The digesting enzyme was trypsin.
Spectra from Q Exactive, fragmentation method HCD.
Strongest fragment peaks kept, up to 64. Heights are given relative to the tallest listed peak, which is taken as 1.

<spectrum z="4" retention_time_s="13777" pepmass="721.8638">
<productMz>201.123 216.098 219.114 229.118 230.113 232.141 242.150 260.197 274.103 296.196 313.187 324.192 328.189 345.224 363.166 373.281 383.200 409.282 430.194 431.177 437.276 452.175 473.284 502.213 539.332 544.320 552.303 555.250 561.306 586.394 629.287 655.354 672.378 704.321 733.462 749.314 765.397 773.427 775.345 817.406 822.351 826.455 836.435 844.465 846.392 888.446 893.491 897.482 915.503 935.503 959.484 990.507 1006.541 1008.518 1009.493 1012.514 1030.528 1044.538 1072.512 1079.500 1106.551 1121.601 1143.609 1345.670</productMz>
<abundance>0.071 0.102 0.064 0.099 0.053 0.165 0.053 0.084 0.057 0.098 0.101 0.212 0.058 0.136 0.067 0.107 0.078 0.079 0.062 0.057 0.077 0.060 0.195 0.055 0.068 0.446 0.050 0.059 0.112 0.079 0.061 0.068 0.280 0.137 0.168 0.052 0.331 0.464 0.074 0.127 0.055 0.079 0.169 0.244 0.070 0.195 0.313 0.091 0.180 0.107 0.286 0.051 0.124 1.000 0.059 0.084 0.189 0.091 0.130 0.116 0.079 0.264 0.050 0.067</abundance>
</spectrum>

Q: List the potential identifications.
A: LAQFDELAAFSQFASDLDAATQAQLGR
Estimated probability: 99%

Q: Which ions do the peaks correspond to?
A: 201.123 int. DL-CO; 216.098 int. SQ; 219.114 int. AF; 229.118 int. DL; 230.113 int. TQ; 232.141 y2+; 242.150 int. QL; 274.103 int. ASD; 313.187 b3+; 345.224 y3+; 363.166 int. FSQ; 431.177 int. SDLD; 473.284 y4+; 544.320 y5+; 655.354 y6-NH3+; 672.378 y6+; 704.321 b6+; 773.427 y7+; 817.406 b7+; 826.455 y8-H2O+; 844.465 y8+; 888.446 b8+; 897.482 y9-H2O+; 915.503 y9+; 959.484 b9+; 1012.514 y10-H2O+; 1030.528 y10+; 1106.551 b10+; 1143.609 y11+; 1345.670 y13+